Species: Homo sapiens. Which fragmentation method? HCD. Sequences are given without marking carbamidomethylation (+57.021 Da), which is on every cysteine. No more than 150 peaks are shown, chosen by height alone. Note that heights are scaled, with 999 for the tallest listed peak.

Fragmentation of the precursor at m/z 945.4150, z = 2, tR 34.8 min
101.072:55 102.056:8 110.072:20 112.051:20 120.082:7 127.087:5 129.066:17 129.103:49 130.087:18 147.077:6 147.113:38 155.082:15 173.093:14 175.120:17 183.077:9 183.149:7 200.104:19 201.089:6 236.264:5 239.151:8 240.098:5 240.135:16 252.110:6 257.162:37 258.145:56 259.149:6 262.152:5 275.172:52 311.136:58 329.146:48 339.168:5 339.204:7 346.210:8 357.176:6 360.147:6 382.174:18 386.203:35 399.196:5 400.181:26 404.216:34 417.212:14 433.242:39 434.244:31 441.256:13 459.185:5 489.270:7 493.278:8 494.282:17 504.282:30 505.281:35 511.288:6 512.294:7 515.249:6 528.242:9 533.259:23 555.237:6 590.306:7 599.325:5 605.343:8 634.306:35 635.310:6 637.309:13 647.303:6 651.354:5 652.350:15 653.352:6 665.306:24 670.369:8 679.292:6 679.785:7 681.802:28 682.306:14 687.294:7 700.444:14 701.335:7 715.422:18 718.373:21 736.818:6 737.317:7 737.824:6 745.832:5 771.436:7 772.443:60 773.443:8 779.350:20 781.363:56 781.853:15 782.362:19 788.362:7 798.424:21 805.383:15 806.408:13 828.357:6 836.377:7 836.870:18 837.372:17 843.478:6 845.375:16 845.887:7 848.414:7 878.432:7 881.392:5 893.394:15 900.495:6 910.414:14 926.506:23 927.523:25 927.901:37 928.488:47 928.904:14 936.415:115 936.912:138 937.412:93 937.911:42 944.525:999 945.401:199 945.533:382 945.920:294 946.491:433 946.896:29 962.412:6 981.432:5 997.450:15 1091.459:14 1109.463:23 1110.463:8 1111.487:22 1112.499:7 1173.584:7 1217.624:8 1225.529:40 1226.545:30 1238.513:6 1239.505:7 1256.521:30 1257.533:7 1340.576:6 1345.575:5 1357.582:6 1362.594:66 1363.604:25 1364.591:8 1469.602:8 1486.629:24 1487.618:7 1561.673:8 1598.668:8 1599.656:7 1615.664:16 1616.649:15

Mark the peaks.
immonium Q 101.072, a1 102.056, immonium H 110.072, immonium F 120.082, y1-18 129.103, y1-17 130.087, y1 147.113, a2 173.093, b2-18 183.077, internal AQ 200.104, b2 201.089, internal HN 252.110, y2-18 257.162, y2-17 258.145, y2-17+i 259.149, y2 275.172, b3-18 311.136, b3 329.146, b4-18 382.174, y3-18 386.203, b4 400.181, y3 404.216, y4-18 515.249, b5 528.242, y4 533.259, b10(2+) 555.237, y5 634.306, y5+i 635.310, a6 637.309, b6-18 647.303, b6 665.306, b12(2+) 679.292, y11(2+) 681.802, y11(2+)+i 682.306, y12-18(2+) 736.818, y12-17(2+) 737.317, y12-17(2+)+i 737.824, y12(2+) 745.832, b7 779.350, y6 781.363, y6+i 782.362, y14-18(2+) 836.377, y14-17(2+) 836.870, y14-17(2+)+i 837.372, y14(2+) 845.375, b8 893.394, y7 910.414, precursor-18(2+) 936.415, precursor-18(2+)+i 936.912, precursor-18(2+)+2i 937.412, precursor-18(2+)+3i 937.911, b9-18 962.412, y8 997.450, b10-18 1091.459, b10 1109.463, b10+i 1110.463, y9 1111.487, y9+i 1112.499, y10 1225.529, b11-18 1238.513, b11-17 1239.505, b11 1256.521, b11+i 1257.533, b12-17 1340.576, y11-17 1345.575, b12 1357.582, y11 1362.594, y11+i 1363.604, b13-17 1469.602, b13 1486.629, y13 1561.673, b14-17 1598.668, b14 1615.664

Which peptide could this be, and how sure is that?
EAQAQHNNSEFTEEQK
Probability: 0.99
Alternative assignments: none found

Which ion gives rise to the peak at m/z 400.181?
m/z 400.181 is labelled b4, which refers to the first 4 residues (EAQA), charge 1+.

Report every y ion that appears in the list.
y1, y2, y3, y4, y5, y6, y7, y8, y9, y10, y11, y12, y13 and y14.